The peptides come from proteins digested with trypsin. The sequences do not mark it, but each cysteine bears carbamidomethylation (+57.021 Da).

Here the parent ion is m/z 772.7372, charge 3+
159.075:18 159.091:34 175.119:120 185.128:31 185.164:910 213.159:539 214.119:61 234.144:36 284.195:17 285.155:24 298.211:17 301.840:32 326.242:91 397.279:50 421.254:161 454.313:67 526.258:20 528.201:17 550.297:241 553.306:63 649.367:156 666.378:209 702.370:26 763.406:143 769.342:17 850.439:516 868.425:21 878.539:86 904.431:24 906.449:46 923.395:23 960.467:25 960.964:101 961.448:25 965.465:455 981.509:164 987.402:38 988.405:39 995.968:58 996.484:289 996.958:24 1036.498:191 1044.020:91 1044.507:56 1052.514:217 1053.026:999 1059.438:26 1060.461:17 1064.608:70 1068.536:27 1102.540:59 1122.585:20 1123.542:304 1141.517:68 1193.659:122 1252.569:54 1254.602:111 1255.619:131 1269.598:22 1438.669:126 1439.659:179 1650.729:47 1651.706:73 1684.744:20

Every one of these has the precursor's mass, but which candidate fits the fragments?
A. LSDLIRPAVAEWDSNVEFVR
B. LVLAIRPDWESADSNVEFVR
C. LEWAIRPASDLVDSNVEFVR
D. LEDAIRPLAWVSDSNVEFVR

B fits best.

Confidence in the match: 0.99
Peaks accounted for:
- 159.075: internal SA
- 159.091: immonium W
- 175.119: y1
- 185.128: internal LA
- 185.164: a2
- 213.159: b2
- 214.119: internal NV
- 284.195: internal VLA
- 298.211: internal LAI
- 326.242: b3
- 397.279: b4
- 421.254: y3
- 454.313: internal LAIR
- 550.297: y4
- 649.367: y5
- 763.406: y6
- 850.439: y7
- 878.539: b8
- 960.467: y16^2
- 965.465: y8
- 995.968: y17^2
- 1036.498: y9
- 1044.020: y18-17^2
- 1052.514: y18^2
- 1064.608: b9
- 1123.542: y10
- 1193.659: b10
- 1252.569: y11
- 1438.669: y12
- 1650.729: y14